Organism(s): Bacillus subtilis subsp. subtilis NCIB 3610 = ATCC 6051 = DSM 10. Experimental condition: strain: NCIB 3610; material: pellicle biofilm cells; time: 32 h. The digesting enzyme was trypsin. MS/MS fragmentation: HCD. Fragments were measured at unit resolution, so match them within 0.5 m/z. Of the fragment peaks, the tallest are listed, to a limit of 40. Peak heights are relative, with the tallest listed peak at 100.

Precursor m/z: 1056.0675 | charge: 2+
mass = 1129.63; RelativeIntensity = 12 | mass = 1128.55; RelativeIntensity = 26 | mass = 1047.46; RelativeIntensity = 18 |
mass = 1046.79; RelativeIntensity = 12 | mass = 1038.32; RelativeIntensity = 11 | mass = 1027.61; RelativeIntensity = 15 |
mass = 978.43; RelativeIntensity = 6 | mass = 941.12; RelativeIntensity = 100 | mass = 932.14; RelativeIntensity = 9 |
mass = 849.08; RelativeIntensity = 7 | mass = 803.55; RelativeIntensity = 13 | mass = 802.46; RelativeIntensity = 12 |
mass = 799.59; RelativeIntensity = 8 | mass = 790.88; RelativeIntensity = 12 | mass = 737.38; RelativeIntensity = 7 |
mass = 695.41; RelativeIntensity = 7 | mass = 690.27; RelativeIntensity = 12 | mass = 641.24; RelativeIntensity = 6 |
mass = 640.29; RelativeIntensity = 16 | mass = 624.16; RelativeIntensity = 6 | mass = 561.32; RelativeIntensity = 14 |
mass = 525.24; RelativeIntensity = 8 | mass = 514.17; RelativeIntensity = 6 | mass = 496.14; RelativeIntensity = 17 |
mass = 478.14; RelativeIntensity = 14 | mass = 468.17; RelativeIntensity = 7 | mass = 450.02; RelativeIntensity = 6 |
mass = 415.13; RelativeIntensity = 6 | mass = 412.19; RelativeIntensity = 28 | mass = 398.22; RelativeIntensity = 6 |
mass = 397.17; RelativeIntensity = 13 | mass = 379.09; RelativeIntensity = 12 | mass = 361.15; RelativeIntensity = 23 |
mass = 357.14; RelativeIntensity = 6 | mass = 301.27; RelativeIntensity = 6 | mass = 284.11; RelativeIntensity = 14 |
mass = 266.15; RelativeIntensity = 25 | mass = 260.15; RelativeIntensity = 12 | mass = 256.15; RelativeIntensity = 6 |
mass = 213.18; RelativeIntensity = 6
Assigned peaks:
260.15 y2 +IK
361.15 y3 +T
561.32 y5 +SI
690.27 y6 +E
803.55 y7 +L
1027.61 y9 +SH
1128.55 y10 +T
799.59 y14 2+
849.08 y15 2+ +V
941.12 y17 2+ +PS
415.13 b4
514.17 b5 +V
932.14 y17-H2O 2+
213.18 b2-H2O
397.17 b4-H2O
496.14 b5-H2O
624.16 b6-H2O
737.38 b7-H2O
1046.79 precursor-H2O 2+
1129.63 y10 M+1
What it could be:
1. ETPSVQLDITSHLESITIK (0.99)
Modified residues: none | Molecular formula: C92H155N23O33 | Error: +2.2 ppm | Backbone bonds with an ion: 10 of 18 | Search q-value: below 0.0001 | Protein match: Asparagine synthetase [glutamine-hydrolyzing] 2 (asnH, P42113) | Protein positions: 611-629 | Protein's organism: Bacillus subtilis | Precursor neutral mass: 2110.120 Da | Stretches of unproven order: E1-T2, P3-S4, Q6-I9, S11-H12, S15-I16, I18-K19